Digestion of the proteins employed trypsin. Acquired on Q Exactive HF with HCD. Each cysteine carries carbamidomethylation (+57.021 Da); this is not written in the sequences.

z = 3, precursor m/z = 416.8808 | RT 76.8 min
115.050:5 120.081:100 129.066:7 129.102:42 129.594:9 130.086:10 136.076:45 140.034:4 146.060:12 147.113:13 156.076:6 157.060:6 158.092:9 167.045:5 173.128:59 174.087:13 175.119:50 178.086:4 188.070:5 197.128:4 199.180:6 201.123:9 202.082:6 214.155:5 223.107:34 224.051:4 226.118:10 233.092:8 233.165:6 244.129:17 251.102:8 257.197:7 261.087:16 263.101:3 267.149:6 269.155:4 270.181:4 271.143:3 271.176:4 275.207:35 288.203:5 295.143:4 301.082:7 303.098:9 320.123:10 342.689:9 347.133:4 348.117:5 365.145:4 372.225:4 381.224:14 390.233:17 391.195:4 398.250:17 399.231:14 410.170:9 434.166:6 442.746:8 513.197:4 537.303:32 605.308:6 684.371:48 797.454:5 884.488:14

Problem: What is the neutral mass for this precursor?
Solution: M = (m/z − 1.00728) × 3 = 1247.621 Da.

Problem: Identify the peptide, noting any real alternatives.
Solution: NSYSIFFDKK
How sure: secure, 99%
Other candidates: none in contention

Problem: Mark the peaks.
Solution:
mz,ion
120.081,F immonium
173.128,int(SI-CO)
684.371,y5
136.076,Y immonium
129.102,y1-H2O
275.207,y2
223.107,int(SY-CO)
537.303,y4
390.233,y3
244.129,int(DK)
884.488,y7
399.231,y6 2+
147.113,y1
174.087,a2
130.086,y1-NH3
410.170,int(FFD)
342.689,y5 2+
129.594,y2-NH3 2+
201.123,int(SI)
251.102,int(SY)
233.092,int(SY-H2O)
442.746,y7 2+
257.197,y2-H2O
434.166,b4-H2O
267.149,int(FF-CO)
202.082,b2
797.454,y6
348.117,b3-NH3
269.155,y4 2+
391.195,int(FDK)
347.133,b3-H2O
295.143,int(FF)
372.225,y3-H2O
365.145,b3
263.101,int(FD)